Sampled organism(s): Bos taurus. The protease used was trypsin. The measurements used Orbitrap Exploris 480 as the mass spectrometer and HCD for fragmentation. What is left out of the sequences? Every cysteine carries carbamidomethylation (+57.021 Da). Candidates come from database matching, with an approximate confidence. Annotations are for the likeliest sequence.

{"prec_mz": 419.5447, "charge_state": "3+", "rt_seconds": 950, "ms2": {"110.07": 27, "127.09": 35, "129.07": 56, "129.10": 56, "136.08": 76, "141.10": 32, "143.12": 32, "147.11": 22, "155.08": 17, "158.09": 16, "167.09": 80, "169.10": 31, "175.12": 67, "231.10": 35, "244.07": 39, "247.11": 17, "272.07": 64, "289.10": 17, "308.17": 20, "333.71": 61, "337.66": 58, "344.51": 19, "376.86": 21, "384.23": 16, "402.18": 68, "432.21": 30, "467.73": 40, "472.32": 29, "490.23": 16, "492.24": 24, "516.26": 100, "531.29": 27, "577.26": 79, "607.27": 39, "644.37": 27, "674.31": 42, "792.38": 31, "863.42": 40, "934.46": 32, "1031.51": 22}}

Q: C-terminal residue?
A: Arginine, i.e. R.

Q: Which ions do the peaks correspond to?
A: [(175.12, "y1 +R"), (492.24, "y4 +ETS"), (607.27, "y5 +D"), (792.38, "y7 +GK"), (863.42, "y8 +A"), (432.21, "y8++"), (934.46, "y9 +A"), (467.73, "y9++"), (1031.51, "y10 +P"), (516.26, "y10++"), (344.51, "y10+++"), (376.86, "y11+++ +P"), (129.07, "b2 +AG"), (158.09, "y1-NH3")]

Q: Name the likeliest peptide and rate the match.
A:
1) AGPPAAGKDETSR | 99%